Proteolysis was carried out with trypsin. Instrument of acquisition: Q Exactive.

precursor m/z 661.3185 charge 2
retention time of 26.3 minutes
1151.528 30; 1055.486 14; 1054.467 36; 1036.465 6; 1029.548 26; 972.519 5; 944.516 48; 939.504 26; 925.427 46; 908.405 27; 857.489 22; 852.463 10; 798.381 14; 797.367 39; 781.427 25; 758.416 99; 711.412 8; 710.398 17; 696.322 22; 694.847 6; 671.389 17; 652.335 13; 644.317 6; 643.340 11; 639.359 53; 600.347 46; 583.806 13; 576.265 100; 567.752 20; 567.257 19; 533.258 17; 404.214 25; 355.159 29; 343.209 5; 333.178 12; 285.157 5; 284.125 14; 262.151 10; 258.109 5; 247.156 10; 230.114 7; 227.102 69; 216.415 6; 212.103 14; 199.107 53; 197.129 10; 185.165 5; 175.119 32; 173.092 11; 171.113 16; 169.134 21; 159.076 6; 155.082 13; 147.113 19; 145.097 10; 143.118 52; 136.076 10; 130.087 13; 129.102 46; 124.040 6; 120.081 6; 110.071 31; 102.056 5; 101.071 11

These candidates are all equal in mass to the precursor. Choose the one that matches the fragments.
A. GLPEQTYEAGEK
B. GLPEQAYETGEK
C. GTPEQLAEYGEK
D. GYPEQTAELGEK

A, GLPEQTYEAGEK. Matches (b and y ions) = 11 for A, 8 for B, 4 for C and 2 for D.

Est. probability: 99%
Marked peaks: 576.265 (y(10)++); 143.118 (a(2)); 129.102 (y(1)-H2O); 925.427 (y(8)); 797.367 (y(7)); 1054.467 (y(9)); 1151.528 (y(10)); 355.159 (int(PEQ)); 908.405 (y(8)-NH3); 404.214 (y(4)); 696.322 (y(6)); 567.752 (y(10)-NH3++); 147.113 (y(1)); 567.257 (y(10)-H2O++); 533.258 (y(5)); 171.113 (b(2)); 130.087 (y(1)-NH3); 333.178 (y(3)); 101.071 (Imm-Q); 136.076 (Imm-Y); 1036.465 (y(9)-H2O); 258.109 (int(EAG)); 102.056 (Imm-E)
Probably mixed in: DAPVSAAAPAAPAGR (2+, m/z 661.35): 175.119 (y(1)); 284.125 (b(3)); 639.359 (y(7)); 710.398 (y(8)); 781.427 (y(9)); 852.463 (y(10)); 939.504 (y(11))